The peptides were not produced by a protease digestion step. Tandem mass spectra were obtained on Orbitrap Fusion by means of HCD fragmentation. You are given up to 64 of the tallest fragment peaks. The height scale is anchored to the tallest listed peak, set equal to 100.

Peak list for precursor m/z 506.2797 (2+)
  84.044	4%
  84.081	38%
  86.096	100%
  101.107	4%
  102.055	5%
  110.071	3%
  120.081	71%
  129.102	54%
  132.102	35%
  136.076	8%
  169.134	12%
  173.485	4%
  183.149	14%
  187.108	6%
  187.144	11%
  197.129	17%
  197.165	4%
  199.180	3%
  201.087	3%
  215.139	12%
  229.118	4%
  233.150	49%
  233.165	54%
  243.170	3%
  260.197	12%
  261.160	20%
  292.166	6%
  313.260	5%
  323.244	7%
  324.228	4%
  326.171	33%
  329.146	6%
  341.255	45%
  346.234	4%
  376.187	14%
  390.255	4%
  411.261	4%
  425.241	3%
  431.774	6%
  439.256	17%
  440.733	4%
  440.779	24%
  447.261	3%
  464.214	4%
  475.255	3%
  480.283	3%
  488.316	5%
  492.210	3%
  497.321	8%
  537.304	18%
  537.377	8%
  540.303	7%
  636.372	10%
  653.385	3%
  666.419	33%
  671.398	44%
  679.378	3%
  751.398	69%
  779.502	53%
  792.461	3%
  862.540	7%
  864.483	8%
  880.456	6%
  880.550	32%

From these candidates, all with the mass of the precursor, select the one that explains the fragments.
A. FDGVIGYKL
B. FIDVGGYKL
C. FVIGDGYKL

Option B, FIDVGGYKL. Count of matched b and y ions: 6 for A, 12 for B and 6 for C.

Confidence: 99%
Peak annotations:
132.102 y1
260.197 y2
480.283 y4
537.304 y5
636.372 y6
751.398 y7
864.483 y8
261.160 b2
376.187 b3
475.255 b4
880.456 b8
440.733 b8^2
243.170 y2-NH3
233.165 a2
447.261 a4
229.118 int. ID
292.166 int. YK
329.146 int. DVGG
84.081 immonium K-NH3
86.096 immonium L/I
101.107 immonium K
120.081 immonium F
136.076 immonium Y
Another precursor seems to contribute: KIVPVEITI, 2+, precursor 506.33. Ions: y2 233.150, b3 341.255, y3 346.234, b5 537.377, b6 666.419, y6 671.398, b7 779.502, b8 880.550